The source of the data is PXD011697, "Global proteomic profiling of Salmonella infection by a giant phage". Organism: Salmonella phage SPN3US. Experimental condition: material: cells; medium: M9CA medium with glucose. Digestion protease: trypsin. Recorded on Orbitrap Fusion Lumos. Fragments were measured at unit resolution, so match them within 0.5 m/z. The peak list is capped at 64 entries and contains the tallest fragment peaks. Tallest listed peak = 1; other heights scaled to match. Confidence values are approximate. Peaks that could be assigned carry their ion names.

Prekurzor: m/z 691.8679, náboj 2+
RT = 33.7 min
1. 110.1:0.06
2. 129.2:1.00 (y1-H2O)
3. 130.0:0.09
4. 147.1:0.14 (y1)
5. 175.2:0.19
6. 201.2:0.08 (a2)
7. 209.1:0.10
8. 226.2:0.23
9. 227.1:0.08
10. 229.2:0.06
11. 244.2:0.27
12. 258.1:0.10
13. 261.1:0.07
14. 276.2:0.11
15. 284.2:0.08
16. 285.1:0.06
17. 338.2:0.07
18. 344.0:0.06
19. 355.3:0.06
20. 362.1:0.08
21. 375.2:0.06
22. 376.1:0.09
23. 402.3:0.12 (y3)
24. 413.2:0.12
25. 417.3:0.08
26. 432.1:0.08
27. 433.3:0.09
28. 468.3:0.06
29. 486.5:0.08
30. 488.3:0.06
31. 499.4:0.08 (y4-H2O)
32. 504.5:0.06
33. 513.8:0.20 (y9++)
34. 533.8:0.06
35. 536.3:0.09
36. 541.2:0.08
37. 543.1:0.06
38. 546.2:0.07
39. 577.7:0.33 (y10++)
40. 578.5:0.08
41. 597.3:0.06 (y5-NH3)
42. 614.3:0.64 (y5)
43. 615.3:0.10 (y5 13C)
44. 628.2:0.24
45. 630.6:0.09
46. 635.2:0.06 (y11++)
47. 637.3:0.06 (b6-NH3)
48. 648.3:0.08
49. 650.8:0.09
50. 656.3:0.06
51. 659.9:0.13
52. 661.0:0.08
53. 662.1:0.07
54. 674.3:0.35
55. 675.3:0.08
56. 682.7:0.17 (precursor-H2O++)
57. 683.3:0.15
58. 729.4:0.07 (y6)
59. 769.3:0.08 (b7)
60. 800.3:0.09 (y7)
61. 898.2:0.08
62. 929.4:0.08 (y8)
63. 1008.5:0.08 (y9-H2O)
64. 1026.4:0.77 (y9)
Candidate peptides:
1. IDKPEADPDRVK: 99%
Molecular formula: C59H99N17O21
Precursor error: +0.8 ppm
Matched intensity: 48%
Backbone bonds with an ion: 9 of 11